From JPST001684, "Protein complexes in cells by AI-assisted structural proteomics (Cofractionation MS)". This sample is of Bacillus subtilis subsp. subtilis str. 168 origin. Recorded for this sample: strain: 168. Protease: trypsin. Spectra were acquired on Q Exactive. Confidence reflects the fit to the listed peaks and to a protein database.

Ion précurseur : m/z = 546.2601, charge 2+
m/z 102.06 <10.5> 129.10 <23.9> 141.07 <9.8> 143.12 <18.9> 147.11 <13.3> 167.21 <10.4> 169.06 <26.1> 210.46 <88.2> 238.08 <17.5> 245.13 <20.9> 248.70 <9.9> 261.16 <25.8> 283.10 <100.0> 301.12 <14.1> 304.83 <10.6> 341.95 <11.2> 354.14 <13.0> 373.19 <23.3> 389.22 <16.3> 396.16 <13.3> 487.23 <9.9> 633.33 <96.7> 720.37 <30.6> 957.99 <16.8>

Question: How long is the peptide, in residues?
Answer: Residue count: 10.

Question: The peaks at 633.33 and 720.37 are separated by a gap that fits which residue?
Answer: Subtraction gives 87.04, which matches the residue mass of serine (S) (87.03).

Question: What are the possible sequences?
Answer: EGNASPFQNK
Match confidence: confident, 99%

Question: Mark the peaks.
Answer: 102.06 a1; 129.10 y1-H2O; 147.11 y1; 169.06 b2-H2O; 245.13 int. PF; 261.16 y2; 283.10 b3-H2O; 301.12 b3; 354.14 b4-H2O; 373.19 int. PFQ; 389.22 y3; 487.23 int. PFQN; 633.33 y5; 720.37 y6

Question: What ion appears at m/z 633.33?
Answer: The ion y5 accounts for m/z 633.33: the last 5 residues (PFQNK), charge 1+.